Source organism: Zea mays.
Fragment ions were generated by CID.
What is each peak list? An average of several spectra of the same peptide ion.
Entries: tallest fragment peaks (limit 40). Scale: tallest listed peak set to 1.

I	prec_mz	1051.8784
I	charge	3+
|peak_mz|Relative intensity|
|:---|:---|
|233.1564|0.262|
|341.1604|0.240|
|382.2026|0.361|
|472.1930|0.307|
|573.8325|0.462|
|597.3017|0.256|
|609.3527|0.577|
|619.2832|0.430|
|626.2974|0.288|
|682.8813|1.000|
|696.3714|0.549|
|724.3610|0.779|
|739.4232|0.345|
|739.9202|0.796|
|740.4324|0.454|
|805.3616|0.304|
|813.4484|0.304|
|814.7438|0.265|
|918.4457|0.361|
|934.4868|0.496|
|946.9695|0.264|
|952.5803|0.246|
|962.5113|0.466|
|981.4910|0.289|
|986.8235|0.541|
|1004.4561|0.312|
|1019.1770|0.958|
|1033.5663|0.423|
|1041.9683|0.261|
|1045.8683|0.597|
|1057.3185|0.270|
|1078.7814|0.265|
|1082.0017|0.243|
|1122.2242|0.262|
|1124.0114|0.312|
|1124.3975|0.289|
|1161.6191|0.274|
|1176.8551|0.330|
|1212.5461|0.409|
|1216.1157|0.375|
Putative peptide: VPQGGWVPLVLAFIFMSVMYIWHYGSR, probability 90%
Calculated monoisotopic mass: 3152.6132 Da
Stretches of unproven order: V1-G4, G5-V7, P8-L9, A12-V18, M19-Y20, H23-R27
Fragment annotation:
619.28: y5
805.36: y6
918.45: y7
1212.55: y9
1004.46: y16 2+
382.20: b4
724.36: b7
934.49: b9
1033.57: b10
696.37: a7
1045.87: p-H2O 3+